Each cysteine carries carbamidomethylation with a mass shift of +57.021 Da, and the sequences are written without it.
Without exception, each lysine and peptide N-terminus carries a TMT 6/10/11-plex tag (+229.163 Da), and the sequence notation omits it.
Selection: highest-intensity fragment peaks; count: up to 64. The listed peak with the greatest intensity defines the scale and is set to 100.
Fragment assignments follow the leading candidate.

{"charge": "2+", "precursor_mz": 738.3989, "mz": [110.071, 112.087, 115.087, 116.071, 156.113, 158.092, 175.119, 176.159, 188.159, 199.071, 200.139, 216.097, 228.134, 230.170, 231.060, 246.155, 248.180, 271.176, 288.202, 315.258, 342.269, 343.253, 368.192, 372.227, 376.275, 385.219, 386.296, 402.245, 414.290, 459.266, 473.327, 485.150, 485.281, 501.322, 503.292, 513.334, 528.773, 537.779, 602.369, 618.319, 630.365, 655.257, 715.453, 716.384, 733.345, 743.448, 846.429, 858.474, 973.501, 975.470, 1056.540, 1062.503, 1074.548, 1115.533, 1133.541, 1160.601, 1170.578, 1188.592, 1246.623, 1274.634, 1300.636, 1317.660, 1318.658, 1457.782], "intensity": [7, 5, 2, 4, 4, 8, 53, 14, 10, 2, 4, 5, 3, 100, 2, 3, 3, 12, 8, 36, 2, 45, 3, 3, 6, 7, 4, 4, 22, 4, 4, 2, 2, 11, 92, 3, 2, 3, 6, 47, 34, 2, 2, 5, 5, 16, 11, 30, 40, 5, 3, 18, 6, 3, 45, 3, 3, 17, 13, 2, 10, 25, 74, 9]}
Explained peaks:
m/z 175.119: y1 +R
m/z 288.202: y2 +I
m/z 402.245: y3 +N
m/z 503.292: y4 +T
m/z 618.319: y5 +D
m/z 733.345: y6 +D
m/z 846.429: y7 +I
m/z 975.470: y8 +E
m/z 1062.503: y9 +S
m/z 1133.541: y10 +A
m/z 343.253: b1 +I
m/z 414.290: b2 +A
m/z 501.322: b3 +S
m/z 630.365: b4 +E
m/z 743.448: b5 +I
m/z 858.474: b6 +D
m/z 973.501: b7 +D
m/z 1074.548: b8 +T
m/z 1188.592: b9 +N
m/z 158.092: y1-NH3
m/z 271.176: y2-NH3
m/z 385.219: y3-NH3
m/z 485.281: y4-H2O
m/z 1115.533: y10-H2O
m/z 1056.540: b8-H2O
m/z 1170.578: b9-H2O
m/z 315.258: a1
m/z 386.296: a2
m/z 473.327: a3
m/z 602.369: a4
m/z 715.453: a5
m/z 1160.601: a9
m/z 200.139: int(NI-CO)
m/z 216.097: int(TN)
m/z 228.134: int(NI)
m/z 231.060: int(DD)
m/z 112.087: immonium R-NH3
m/z 230.170: cleaved tag
Peptide matches:
  IASEIDDTNIR (99%)
Mods: only the fixed ones
Elemental formula: C59[13C]4H107N16[15N]O23
Mass error: +0.1 ppm
Explained intensity: 77%
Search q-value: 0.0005
Protein: Prefoldin subunit 4 (NEMVEDRAFT_v1g174565, A7SUS0)
Location: 8-18
Protein's organism: Nematostella vectensis
Observed mass: 1474.783 Da
Order not shown by the fragments: none

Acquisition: Sample origin: Nematostella vectensis. The sample: material: decellularized mesoglea (extracellular matrix). enzyme=trypsin. MS instrument: Q Exactive.